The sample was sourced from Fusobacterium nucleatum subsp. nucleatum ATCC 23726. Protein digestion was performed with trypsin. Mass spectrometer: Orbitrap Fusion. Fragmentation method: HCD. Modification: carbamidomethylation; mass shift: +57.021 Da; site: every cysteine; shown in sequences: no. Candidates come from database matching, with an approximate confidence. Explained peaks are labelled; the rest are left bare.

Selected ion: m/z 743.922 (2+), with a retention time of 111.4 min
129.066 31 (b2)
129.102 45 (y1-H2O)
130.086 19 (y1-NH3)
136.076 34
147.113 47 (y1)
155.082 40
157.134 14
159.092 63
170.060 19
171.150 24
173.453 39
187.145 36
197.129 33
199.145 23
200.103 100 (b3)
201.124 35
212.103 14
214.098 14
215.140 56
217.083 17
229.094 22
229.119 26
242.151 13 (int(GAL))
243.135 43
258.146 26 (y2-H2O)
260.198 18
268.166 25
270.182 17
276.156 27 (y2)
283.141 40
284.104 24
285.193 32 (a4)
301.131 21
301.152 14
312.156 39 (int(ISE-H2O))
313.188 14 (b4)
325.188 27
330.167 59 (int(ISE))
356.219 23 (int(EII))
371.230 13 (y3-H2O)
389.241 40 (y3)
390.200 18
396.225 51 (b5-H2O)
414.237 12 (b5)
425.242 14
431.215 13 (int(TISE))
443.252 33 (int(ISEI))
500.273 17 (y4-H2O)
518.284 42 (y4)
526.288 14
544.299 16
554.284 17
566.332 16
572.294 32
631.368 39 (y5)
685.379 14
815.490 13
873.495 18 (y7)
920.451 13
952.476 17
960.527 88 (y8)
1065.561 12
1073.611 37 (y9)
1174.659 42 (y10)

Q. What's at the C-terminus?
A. K = lysine.

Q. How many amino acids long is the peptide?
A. Length: 14 residues.

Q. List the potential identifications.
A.
1) AGALTISEIIELEK - 99%

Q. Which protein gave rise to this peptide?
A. UDP-N-acetylglucosamine--N-acetylmuramyl-(pentapeptide) pyrophosphoryl-undecaprenol N-acetylglucosamine transferase (murG, Q8R5N5), residues 264 to 277.

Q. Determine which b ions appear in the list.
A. b2, b3, b4 and b5.